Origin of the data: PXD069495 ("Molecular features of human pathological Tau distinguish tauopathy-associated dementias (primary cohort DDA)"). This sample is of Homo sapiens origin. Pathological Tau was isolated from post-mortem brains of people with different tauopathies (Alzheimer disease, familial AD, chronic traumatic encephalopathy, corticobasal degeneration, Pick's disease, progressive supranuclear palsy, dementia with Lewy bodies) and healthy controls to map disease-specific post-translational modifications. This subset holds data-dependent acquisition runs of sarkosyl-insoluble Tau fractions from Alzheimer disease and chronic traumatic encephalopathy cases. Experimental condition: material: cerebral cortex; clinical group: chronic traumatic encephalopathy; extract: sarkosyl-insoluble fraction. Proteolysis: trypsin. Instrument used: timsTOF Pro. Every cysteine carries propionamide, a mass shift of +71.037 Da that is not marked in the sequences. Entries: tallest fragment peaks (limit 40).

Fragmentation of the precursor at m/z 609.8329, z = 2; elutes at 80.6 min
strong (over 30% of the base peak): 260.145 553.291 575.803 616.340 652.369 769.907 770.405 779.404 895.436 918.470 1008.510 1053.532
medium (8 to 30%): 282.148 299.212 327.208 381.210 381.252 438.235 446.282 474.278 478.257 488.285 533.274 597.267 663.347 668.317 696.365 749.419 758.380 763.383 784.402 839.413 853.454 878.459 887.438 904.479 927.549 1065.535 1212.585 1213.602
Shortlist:
#1 LPIGGLAEFCK, probability 99%
Modifications: only the fixed ones
Chemical formula: C56H91N13O15S
Error: +2.8 ppm
Share of listed intensity explained: 22%
Cleavages seen: 6 of 10
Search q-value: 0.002
Protein match: Aspartate aminotransferase, mitochondrial (GOT2, P00505)
Specificity: one end was not made by the enzyme
Stretches of unproven order: G5-L6, E8-K11
Peak annotations:
597.267: y4
668.317: y5
895.436: y8
1008.510: y9
553.291: y10^2
381.252: b4
763.383: y6-H2O